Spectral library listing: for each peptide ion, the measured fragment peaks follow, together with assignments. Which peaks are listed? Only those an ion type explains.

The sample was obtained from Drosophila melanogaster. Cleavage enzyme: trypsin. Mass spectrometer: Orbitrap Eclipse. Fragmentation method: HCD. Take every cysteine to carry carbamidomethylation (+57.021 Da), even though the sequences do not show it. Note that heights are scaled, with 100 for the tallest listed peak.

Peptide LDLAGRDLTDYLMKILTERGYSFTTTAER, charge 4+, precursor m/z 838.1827
m/z 175.118 I 14 [y1+] / m/z 197.128 I 5 [internal-LT-H2O] / m/z 199.180 I 3 [internal-IL-CO] / m/z 201.123 I 7 [a2+] / m/z 211.107 I 4 [b2-H2O+] / m/z 215.139 I 4 [internal-LT] / m/z 217.081 I 5 [internal-TD] / m/z 227.173 I 5 [internal-IL] / m/z 229.118 I 9 [b2+] / m/z 242.149 I 5 [internal-LAG] /
m/z 242.186 I 5 [internal-KI] / m/z 260.142 I 10 [internal-MK] / m/z 342.201 I 7 [b3+] / m/z 486.308 I 4 [internal-LMKI] / m/z 535.776 I 10 [b10++] / m/z 617.306 I 7 [b11++] / m/z 624.997 I 9 [y16+++] / m/z 644.812 I 7 [y11++] / m/z 668.677 I 10 [y17+++] / m/z 678.342 I 6 [y6+] /
m/z 759.860 I 25 [y13++] / m/z 760.726 I 16 [y19+++] / m/z 781.154 I 14 [y27++++] / m/z 781.401 I 16 [y27++++ isotope] / m/z 816.403 I 67 [y14++] / m/z 833.930 I 15 [p-NH3++++] / m/z 834.182 I 9 [p-NH3++++ isotope] / m/z 842.436 I 6 [b22+++] / m/z 851.443 I 4 [b15-NH3++] / m/z 859.960 I 16 [b15++] /
m/z 872.943 I 100 [y15++] / m/z 912.440 I 7 [y8+] / m/z 936.991 I 49 [y16++] / m/z 937.492 I 65 [y16++ isotope] / m/z 1002.511 I 67 [y17++] / m/z 1041.196 I 8 [y27+++] / m/z 1059.054 I 16 [y18++] / m/z 1070.544 I 59 [b10+] / m/z 1079.543 I 8 [y28+++] / m/z 1079.877 I 24 [y28+++ isotope] /
m/z 1140.579 I 5 [y19++] / m/z 1233.607 I 27 [b11+] / m/z 1318.694 I 5 [a12+] / m/z 1346.689 I 28 [b12+] / m/z 1477.730 I 35 [b13+]
Certainty: confident, 98%